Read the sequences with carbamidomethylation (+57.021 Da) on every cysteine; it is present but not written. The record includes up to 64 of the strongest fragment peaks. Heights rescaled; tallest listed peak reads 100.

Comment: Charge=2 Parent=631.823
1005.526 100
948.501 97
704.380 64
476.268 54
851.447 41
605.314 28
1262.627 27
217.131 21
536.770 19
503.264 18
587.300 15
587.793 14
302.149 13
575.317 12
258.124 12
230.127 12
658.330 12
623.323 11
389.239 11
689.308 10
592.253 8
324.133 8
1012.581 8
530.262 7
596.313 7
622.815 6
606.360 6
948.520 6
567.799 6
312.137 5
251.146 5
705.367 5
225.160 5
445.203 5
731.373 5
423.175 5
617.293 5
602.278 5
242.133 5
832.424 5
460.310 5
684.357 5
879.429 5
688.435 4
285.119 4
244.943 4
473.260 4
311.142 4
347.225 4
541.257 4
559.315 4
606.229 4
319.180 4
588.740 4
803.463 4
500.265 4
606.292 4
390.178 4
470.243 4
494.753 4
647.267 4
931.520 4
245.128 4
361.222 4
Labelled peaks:
internal PF-CO 217.131
a2 230.127
internal PF 245.128
b2 258.124
internal GPF 302.149
y3 389.239
y4 476.268
y9-NH3++ 494.753
y9++ 503.264
b5-H2O 541.257
y5-H2O 587.300
y10-NH3++ 587.793
y10++ 596.313
y5 605.314
precursor-H2O++ 622.815
b6 658.330
internal PFVESE 689.308
y6 704.380
y7 851.447
y8 948.501
y9 1005.526
Peptide: AWGPFVESELK (99%)
Molecular formula: C60H87N13O17 | Monoisotopic mass: 1261.6343 Da | Order taken from the database: E9-K11

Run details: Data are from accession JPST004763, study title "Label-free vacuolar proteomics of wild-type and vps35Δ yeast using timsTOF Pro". The sample was taken from Saccharomyces cerevisiae. Protein digestion was performed with trypsin. Instrument for these spectra: timsTOF Pro.